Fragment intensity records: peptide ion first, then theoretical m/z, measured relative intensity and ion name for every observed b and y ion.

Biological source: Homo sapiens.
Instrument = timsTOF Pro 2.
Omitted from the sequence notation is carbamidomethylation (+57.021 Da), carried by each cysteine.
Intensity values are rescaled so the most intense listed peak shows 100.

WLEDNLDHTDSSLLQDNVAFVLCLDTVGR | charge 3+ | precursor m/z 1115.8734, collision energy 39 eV
331.209	14	y(3)
432.257	36	y(4)
547.283	31	y(5)
625.832	83	y(11)++
660.367	67	y(6)
820.384	34	b(14)++
820.398	35	y(7)
853.930	81	y(15)++
884.413	85	b(15)++
886.394	59	b(7)
910.472	85	y(16)++
933.482	29	y(8)
941.926	100	b(16)++
967.014	15	y(17)++
998.948	45	b(17)++
1032.551	31	y(9)
1048.482	55	b(18)++
1084.000	30	b(19)++
1111.560	61	y(20)++
1157.535	35	b(20)++
1179.619	26	y(10)
1207.069	34	b(21)++
1230.613	14	y(22)++
1239.528	48	b(10)
1250.656	45	y(11)
1263.611	26	b(22)++
1288.126	44	y(23)++
1326.560	12	b(11)
1343.626	16	b(23)++
1344.668	29	y(24)++
1349.725	12	y(12)
1400.168	19	b(24)++
1401.690	16	y(25)++
1457.682	31	b(25)++
1459.203	71	y(26)++
1463.767	14	y(13)
1508.206	12	b(26)++
1557.740	27	b(27)++
1639.760	15	b(14)

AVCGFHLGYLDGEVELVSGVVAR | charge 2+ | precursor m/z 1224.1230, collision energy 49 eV
588.346	62	y(6)
785.376	22	b(7)
842.398	22	b(8)
1005.461	100	b(9)
1214.674	20	y(12)
1233.572	22	b(11)
1290.594	86	b(12)
1662.870	22	y(16)

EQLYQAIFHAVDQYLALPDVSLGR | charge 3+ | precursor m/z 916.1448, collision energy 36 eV
371.193	11	b(3)
372.206	27	y(7)++
428.748	51	y(8)++
432.257	37	y(4)
531.325	40	y(5)
534.256	10	b(4)
601.304	50	b(10)++
646.352	10	y(6)
662.314	48	b(5)
708.351	25	b(12)++
723.883	23	y(13)++
743.405	100	y(7)
772.381	51	b(13)++
808.936	12	y(15)++
846.436	38	b(7)
853.912	52	b(14)++
856.489	50	y(8)
877.465	40	y(16)++
910.454	51	b(15)++
927.526	53	y(9)
945.973	23	b(16)++
950.999	50	y(17)++
993.504	12	b(8)
1002.515	46	b(17)++
1007.541	82	y(18)++
1040.610	23	y(10)
1043.060	50	y(19)++
1107.089	66	y(20)++
1130.563	34	b(9)
1188.621	35	y(21)++
1201.605	43	b(21)++
1203.673	36	y(11)
1245.163	23	y(22)++
1415.695	40	b(12)
1446.759	27	y(13)
1543.754	26	b(13)

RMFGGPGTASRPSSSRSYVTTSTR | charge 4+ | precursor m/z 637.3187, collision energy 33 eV
435.217	27	b(3)
464.246	80	y(4)
492.239	33	b(4)
535.783	28	y(9)++
549.260	34	b(5)
559.780	34	b(11)++
565.294	17	y(5)
579.299	16	y(10)++
622.815	38	y(11)++
651.822	37	b(13)++
664.362	33	y(6)
666.331	55	y(12)++
695.338	23	b(14)++
703.334	8	b(7)
714.857	100	y(13)++
804.382	8	b(8)
827.426	33	y(7)
914.458	8	y(8)
962.451	33	b(10)

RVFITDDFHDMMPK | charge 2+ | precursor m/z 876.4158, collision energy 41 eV
244.166	16	y(2)
375.206	49	y(3)
403.245	42	b(3)
506.247	100	y(4)
516.329	15	b(4)
617.377	69	b(5)
621.273	66	y(5)
732.404	16	b(6)
847.431	78	b(7)
905.401	16	y(7)
994.499	33	b(8)
1020.428	18	y(8)
1131.558	45	b(9)
1246.585	79	b(10)
1508.666	16	b(12)

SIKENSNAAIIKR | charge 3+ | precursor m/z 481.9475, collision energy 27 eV
303.214	32	y(2)
416.298	18	y(3)
493.791	43	y(9)++
529.382	54	y(4)
572.304	10	b(5)
600.419	100	y(5)
622.359	35	y(11)++
659.336	43	b(6)
671.456	10	y(6)
773.379	35	b(7)
785.499	25	y(7)
844.416	25	b(8)